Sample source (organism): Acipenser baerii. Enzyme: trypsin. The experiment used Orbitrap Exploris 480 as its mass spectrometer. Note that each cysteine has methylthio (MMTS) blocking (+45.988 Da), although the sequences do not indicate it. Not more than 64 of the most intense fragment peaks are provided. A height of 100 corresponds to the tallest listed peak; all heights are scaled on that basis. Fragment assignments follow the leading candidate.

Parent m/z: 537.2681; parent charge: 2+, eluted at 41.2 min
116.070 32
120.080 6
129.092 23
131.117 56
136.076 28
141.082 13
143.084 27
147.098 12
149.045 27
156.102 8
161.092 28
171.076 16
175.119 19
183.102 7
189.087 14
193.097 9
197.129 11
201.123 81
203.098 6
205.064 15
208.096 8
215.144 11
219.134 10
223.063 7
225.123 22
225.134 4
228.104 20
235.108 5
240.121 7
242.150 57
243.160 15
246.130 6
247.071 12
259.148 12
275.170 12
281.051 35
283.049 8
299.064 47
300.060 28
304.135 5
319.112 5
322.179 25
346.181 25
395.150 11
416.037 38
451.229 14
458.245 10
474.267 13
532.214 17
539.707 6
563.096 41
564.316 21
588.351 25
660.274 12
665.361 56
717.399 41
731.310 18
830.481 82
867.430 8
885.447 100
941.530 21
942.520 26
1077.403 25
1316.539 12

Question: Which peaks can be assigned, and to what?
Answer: 120.080 immonium F; 136.076 immonium Y; 161.092 a2; 171.076 b2-H2O; 175.119 y1; 189.087 b2; 451.229 y3; 564.316 y4; 665.361 y5; 867.430 y7-H2O; 885.447 y7

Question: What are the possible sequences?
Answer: STGYTLEFR [very high]

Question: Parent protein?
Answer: Fascin (EOD39_0281, A0A444UBF7, Acipenser ruthenus), residues 279 to 287 (shared; other genes: 2).

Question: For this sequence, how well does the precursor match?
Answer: The calculated m/z is 537.2667, so the error is +2.5 ppm.

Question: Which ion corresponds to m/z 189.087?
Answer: m/z 189.087: b2, the first 2 residues (ST), charge 1+.

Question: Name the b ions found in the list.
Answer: b2.